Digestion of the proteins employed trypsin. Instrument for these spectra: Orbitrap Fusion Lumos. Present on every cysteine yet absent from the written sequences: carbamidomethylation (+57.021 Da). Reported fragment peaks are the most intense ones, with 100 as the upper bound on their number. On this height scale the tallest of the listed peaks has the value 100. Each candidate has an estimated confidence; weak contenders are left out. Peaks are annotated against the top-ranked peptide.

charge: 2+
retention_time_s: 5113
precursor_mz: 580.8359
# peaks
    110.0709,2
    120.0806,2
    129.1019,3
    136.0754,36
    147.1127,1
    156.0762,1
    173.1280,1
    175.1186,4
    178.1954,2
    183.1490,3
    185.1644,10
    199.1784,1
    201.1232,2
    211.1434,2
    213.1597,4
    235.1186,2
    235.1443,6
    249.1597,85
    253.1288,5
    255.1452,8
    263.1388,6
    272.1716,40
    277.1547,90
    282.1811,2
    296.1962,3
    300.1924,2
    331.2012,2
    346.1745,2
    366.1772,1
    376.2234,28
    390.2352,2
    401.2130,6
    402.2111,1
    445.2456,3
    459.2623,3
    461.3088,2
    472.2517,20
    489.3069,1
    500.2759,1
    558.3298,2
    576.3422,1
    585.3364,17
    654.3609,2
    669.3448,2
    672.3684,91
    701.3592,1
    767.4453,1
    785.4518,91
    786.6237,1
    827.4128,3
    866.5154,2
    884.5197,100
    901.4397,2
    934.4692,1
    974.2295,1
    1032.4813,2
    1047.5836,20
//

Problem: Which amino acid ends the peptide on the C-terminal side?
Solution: Arginine, i.e. R.

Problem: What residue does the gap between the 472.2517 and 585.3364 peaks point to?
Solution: The two peaks differ by 113.0847; this matches leucine or isoleucine (L/I), residue mass 113.0841.

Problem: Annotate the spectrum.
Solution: [(175.1186, "y1"), (272.1716, "y2"), (401.2130, "y3"), (472.2517, "y4"), (585.3364, "y5"), (672.3684, "y6"), (785.4518, "y7"), (884.5197, "y8"), (1047.5836, "y9"), (277.1547, "b2"), (376.2234, "b3"), (489.3069, "b4"), (576.3422, "b5"), (255.1452, "y2-NH3"), (654.3609, "y6-H2O"), (767.4453, "y7-H2O"), (866.5154, "y8-H2O"), (558.3298, "b5-H2O"), (249.1597, "a2"), (461.3088, "a4"), (173.1280, "int IS-CO"), (185.1644, "int VI-CO"), (201.1232, "int IS"), (213.1597, "int VI"), (235.1443, "int YV-CO"), (263.1388, "int YV"), (282.1811, "int VIS-H2O"), (300.1924, "int VIS"), (136.0754, "imm(Y)")]

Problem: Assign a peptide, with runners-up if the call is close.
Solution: IYVISLAEPR [very strong]

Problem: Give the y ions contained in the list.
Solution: y1, y2, y3, y4, y5, y6, y7, y8 and y9.